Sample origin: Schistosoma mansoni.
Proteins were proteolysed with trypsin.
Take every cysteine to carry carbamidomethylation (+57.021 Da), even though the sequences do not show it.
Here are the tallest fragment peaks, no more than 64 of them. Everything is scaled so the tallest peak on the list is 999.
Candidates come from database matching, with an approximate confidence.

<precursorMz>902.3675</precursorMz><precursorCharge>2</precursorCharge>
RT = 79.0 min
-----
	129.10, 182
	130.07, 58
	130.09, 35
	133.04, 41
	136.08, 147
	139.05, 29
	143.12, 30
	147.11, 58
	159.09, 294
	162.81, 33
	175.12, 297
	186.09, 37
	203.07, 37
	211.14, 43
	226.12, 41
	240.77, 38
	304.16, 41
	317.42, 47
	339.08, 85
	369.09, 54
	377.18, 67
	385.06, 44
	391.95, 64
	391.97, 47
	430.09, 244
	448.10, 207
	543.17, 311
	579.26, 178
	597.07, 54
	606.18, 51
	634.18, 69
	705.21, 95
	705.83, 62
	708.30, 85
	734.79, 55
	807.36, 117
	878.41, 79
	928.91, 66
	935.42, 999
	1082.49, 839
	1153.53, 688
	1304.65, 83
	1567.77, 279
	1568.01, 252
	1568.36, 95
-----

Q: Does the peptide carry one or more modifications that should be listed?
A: No, nothing to report.

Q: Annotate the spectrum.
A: {"133.04": "a1", "159.09": "immonium W", "175.12": "y1", "203.07": "internal SD", "377.18": "y3", "579.26": "y5", "708.30": "y6", "807.36": "y7", "878.41": "y8", "935.42": "y9", "1082.49": "y10", "1153.53": "y11"}

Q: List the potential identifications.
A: CGSCWAFGAVEAMSDR - 99%

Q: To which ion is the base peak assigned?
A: The peak at m/z 935.42 is y9: the last 9 residues (GAVEAMSDR), charge 1+.